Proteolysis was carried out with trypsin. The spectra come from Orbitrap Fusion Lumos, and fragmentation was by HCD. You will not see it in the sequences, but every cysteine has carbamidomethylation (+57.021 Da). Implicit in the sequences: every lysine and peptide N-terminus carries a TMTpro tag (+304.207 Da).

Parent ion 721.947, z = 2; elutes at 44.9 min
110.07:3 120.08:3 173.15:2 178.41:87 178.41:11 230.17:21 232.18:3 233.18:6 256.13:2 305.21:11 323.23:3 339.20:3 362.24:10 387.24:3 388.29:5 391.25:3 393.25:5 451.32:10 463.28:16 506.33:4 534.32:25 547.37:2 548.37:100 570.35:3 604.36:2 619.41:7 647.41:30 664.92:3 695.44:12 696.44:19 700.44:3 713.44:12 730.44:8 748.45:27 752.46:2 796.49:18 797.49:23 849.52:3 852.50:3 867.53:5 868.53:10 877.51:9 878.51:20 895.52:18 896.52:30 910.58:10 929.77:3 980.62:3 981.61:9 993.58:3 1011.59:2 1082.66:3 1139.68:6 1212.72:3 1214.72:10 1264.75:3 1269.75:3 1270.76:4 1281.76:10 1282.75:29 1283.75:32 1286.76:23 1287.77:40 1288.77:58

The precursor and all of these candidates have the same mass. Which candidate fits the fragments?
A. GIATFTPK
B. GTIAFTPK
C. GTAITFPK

C - GTAITFPK.

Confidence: confident, 99%
Annotation: 548.37 [y2], 647.41 [b4], 748.45 [b5], 534.32 [b3], 895.52 [b6], 796.49 [y4], 463.28 [b2], 695.44 [y3], 305.21 [whole tag], 451.32 [y1], 362.24 [b1], 877.51 [b6-H2O], 730.44 [b5-H2O], 619.41 [a4], 867.53 [a6], 506.33 [a3], 120.08 [imm F], 980.62 [y6]